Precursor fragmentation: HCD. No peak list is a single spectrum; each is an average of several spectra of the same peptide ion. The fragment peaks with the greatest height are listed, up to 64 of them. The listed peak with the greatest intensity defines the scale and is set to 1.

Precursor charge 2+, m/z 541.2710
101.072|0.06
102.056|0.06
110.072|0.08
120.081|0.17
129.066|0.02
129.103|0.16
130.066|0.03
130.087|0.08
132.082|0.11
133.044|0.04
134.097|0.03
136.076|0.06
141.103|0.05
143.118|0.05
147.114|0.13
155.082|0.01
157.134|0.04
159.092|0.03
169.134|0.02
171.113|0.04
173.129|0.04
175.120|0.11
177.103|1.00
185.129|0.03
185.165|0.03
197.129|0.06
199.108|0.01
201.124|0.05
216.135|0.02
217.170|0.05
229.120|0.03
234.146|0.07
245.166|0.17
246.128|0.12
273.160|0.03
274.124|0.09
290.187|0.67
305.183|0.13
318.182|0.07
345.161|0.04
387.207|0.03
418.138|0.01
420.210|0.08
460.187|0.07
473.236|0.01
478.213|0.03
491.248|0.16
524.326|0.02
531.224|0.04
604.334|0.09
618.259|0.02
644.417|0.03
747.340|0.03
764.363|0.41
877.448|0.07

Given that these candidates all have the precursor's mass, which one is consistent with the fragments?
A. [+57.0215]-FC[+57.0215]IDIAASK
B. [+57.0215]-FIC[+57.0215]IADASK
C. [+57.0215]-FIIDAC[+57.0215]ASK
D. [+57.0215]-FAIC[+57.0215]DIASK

[+57.0215]-FIC[+57.0215]IADASK (B). Count the b and y ions that match: 6 for A, 11 for B, 6 for C and 4 for D.

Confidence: near certain
Peak labels: {"120.081": "immonium F", "129.103": "y1-18", "130.087": "y1-17", "133.044": "immonium C(cam)", "147.114": "y1", "157.134": "int IA-28", "177.103": "a1", "185.129": "int IA", "216.135": "y2-18", "234.146": "y2", "246.128": "y5^2+", "274.124": "int IC[+57.0215]", "290.187": "a2", "305.183": "y3", "318.182": "b2", "345.161": "int C[+57.0215]IA", "387.207": "int IC[+57.0215]I", "420.210": "y4", "460.187": "int C[+57.0215]IAD", "473.236": "y5-18", "478.213": "b3", "491.248": "y5", "604.334": "y6", "747.340": "y7-17", "764.363": "y7", "877.448": "y8"}